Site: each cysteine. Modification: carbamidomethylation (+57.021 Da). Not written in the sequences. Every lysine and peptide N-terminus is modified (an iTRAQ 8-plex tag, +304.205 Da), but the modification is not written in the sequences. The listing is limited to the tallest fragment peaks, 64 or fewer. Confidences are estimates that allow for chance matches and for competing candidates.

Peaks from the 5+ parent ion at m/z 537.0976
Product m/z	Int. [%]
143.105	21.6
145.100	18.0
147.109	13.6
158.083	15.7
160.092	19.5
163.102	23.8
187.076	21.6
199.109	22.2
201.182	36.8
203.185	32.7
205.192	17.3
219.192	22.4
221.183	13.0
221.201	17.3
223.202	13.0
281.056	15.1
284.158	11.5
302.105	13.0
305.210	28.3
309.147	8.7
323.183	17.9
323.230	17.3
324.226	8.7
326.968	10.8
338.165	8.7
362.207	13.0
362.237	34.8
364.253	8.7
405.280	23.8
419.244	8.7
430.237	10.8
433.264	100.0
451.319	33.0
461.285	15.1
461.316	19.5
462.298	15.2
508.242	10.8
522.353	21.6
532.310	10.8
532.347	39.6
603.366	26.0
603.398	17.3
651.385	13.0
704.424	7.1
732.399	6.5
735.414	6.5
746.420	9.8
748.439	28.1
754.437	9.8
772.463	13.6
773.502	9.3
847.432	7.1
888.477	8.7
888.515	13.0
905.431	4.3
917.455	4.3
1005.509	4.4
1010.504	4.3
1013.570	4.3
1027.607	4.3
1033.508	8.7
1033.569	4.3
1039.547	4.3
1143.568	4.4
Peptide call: GAVAEDGEEPKIEPEAK, 99%
Mass error: -6.4 ppm | Share of listed intensity explained: 37% | Species: Felis catus | Precursor neutral mass: 2680.452 Da
Fragment ions: y(1) (451.319), y(2) (522.353), y(3) (651.385), y(4) (748.439), b(1) (362.237), b(2) (433.264), b(3) (532.347), b(4) (603.366), b(5) (732.399), b(6) (847.432), b(8) (1033.508), y(5)-H2O^2+ (430.237), a(2) (405.280), a(8) (1005.509), tag ion (305.210)

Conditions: Sample species: Felis catus. Sample conditions: time: 7 days post-infection. Cleavage enzyme: trypsin. Spectra from TripleTOF 5600.